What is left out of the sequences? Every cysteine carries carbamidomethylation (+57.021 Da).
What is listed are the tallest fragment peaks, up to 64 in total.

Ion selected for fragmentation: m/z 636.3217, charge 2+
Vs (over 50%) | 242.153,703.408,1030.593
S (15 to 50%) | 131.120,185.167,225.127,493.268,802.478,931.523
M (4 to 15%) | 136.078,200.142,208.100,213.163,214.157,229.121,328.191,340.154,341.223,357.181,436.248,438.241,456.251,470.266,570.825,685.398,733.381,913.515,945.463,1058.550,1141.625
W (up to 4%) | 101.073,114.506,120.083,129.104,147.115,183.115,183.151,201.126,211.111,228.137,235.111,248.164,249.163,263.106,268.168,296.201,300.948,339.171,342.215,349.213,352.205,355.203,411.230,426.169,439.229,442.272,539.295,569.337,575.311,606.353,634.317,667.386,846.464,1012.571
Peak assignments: 147.115 -> y1 | 634.317 -> y6 | 733.381 -> y7 | 846.464 -> y8 | 263.106 -> b2 | 426.169 -> b3 | 129.104 -> y1-H2O | 235.111 -> a2 | 120.083 -> imm. F | 136.078 -> imm. Y
Peptide call: FDYIVSGDEVK
Probability: 0.90
Mods: none
Theoretical neutral mass: 1270.6081 Da
Precursor mass error: +16.3 ppm
Share of listed intensity explained: 6%
Neutral mass: 1270.629 Da
Order not shown by the fragments: F1-D2, S6-V10
Looks chimeric with: IQVEVPIGSTTK (2+, m/z 636.37): 242.153 -> b2 | 248.164 -> y2 | 341.223 -> b3 | 349.213 -> y3 | 436.248 -> y4 | 470.266 -> b4 | 493.268 -> y5 | 569.337 -> b5 | 606.353 -> y6 | 703.408 -> y7 | 802.478 -> y8 | 931.523 -> y9 | 1030.593 -> y10

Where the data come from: The sample: material: bacterial cells; medium: meat simulation medium; time: exponential growth phase. Proteins were subjected to digestion with trypsin. Recorded with HCD fragmentation (instrument: Q Exactive HF-X).